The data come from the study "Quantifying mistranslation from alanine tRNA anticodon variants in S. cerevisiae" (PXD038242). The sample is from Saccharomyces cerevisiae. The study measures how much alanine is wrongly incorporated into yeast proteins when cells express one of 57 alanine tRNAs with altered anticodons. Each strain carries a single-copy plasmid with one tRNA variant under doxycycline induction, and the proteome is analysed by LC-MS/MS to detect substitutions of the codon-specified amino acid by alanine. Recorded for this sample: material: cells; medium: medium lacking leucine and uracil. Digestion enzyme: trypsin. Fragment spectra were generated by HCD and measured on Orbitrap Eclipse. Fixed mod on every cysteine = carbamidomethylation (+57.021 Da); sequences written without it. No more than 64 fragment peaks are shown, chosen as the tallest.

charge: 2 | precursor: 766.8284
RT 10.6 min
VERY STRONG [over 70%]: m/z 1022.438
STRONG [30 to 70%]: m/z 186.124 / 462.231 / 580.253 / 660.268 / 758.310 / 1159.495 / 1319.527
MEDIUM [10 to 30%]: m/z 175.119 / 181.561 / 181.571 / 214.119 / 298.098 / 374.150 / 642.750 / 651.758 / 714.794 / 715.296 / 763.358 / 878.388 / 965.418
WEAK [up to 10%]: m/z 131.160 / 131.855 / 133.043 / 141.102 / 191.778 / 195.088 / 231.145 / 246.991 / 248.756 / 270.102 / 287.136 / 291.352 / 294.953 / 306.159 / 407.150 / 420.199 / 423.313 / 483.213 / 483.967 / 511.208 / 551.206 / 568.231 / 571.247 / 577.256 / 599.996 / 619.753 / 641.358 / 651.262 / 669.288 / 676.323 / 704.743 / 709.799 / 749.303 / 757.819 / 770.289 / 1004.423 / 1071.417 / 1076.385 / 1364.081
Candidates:
- NVCHGSDSVDSAER (prob. 0.99)
Mods: only the fixed ones
Chemical formula: C58H93N21O26S
Monoisotopic mass: 1531.6321 Da
Share of listed intensity explained: 78%
Bonds covered: 11 of 13
Source protein: Nucleoside diphosphate kinase (YNK1, P36010)
Residues: 116-129
Peak annotations:
* 175.12 = y1
* 462.23 = y4
* 577.26 = y5
* 676.32 = y6
* 763.36 = y7
* 878.39 = y8
* 965.42 = y9
* 483.21 = y9^2+
* 1022.44 = y10
* 1159.50 = y11
* 580.25 = y11^2+
* 1319.53 = y12
* 660.27 = y12^2+
* 709.80 = y13^2+
* 214.12 = b2
* 374.15 = b3
* 511.21 = b4
* 568.23 = b5
* 770.29 = b7
* 1071.42 = b10
* 287.14 = y2-NH3
* 1004.42 = y10-H2O
* 571.25 = y11-H2O^2+
* 651.26 = y12-H2O^2+
* 651.76 = y12-NH3^2+
* 551.21 = b5-NH3
* 186.12 = a2
* 757.82 = prec-H2O^2+
* 758.31 = prec-NH3^2+
* 195.09 = int(HG)
* 270.10 = int(CH-CO)
* 298.10 = int(CH)
* 133.04 = C(cam) immonium